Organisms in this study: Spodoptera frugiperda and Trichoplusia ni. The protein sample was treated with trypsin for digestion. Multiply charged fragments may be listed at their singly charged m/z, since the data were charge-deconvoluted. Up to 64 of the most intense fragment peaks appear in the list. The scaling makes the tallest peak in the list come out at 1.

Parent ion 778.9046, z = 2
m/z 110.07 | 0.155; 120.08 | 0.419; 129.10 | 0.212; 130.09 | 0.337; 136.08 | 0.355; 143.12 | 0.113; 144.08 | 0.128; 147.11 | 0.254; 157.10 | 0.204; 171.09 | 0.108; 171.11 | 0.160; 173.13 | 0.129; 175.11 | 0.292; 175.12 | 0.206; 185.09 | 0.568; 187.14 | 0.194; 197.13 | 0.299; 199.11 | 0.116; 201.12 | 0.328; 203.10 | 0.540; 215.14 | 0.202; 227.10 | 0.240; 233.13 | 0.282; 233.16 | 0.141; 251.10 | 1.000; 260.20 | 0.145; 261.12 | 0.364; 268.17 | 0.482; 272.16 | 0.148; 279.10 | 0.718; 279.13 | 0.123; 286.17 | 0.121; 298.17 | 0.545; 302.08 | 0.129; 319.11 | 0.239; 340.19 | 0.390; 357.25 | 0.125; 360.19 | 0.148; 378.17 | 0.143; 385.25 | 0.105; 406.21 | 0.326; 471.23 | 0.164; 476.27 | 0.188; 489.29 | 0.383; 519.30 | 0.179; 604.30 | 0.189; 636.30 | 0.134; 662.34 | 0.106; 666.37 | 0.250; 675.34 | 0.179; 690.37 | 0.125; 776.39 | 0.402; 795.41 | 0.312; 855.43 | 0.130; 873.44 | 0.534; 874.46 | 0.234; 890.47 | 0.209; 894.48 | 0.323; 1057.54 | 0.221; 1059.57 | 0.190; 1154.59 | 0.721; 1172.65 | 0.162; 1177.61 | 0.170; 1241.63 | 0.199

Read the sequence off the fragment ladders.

With a charge of 2+, the precursor at m/z 778.9046 amounts to 1555.795 Da as a neutral molecule.

y series (read from the C-terminus; start 19.018, water plus a proton):
y1 147.11: +128.09 = K
y3 406.21: +259.10 = possibly C(+57.02) + V, or M + Q (order not shown)
y4 519.30: +113.09 = L/I
y5 666.37: +147.07 = F
y6 795.41: +129.04 = E
y7 894.48: +99.07 = V
y8 1057.54: +163.06 = Y
y9 1154.59: +97.05 = P
y10 1241.63: +87.04 = S
End of the y ladder to MH+: 315.17 = unidentified residues

So far the sequence reads <315.17>SPYVEFL<259.10>K, with masses in place of the unread parts. Mass does not tell L from I, so L stands for either.

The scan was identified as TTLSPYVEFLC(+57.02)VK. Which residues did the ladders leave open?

TTL accounts for the 315.17 gap (calc. 315.179).
C(+57.02)V accounts for the 259.10 gap (calc. 259.099).
Calculated mass 1555.796 Da; observed 1555.795 Da.

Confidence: high, 99%
Fragment matches: 1154.59 = y9, 185.09 = b2-H2O, 298.17 = b3-H2O, 203.10 = b2, 873.44 = b8-H2O, 120.08 = imm. F, 136.08 = imm. Y, 130.09 = y1-NH3, 406.21 = y3, 894.48 = y7, 795.41 = y6, 175.11 = a2, 147.11 = y1, 666.37 = y5, 1057.54 = y8, 129.10 = y1-H2O, 1241.63 = y10, 519.30 = y4, 360.19 = int(PYV), 636.30 = int(PYVEF)